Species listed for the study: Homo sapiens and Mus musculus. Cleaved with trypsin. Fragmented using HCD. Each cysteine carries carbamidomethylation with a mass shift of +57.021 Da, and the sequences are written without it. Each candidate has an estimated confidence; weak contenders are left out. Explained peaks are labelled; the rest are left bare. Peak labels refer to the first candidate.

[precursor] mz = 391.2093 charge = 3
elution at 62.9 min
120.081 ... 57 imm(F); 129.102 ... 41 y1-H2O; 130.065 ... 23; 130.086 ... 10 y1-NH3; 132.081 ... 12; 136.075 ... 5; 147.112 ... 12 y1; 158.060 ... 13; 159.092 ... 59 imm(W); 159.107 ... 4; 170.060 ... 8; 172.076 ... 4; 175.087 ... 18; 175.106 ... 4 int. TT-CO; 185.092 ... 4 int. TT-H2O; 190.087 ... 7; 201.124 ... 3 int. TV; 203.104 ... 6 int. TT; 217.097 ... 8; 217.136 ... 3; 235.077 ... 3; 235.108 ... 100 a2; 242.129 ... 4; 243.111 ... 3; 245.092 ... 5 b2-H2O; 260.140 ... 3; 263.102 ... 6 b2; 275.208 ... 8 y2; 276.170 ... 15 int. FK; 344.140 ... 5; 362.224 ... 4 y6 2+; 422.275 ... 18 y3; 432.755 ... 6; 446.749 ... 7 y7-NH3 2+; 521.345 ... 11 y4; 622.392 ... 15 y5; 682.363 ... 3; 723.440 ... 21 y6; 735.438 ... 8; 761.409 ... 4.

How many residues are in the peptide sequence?
It has 9 residues.

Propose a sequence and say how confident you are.
1. DFWTTVFKK	confident

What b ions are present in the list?
b2.

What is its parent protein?
Trafficking protein particle complex subunit 6B (TRAPPC6B, Q86SZ2, Homo sapiens), residues 71 to 79 (not unique: other genes encoding it, 1).

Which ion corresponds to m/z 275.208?
The identity of the m/z 275.208 peak is y2: the last 2 residues (KK), charge 1+.

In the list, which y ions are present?
y1, y2, y3, y4, y5 and y6.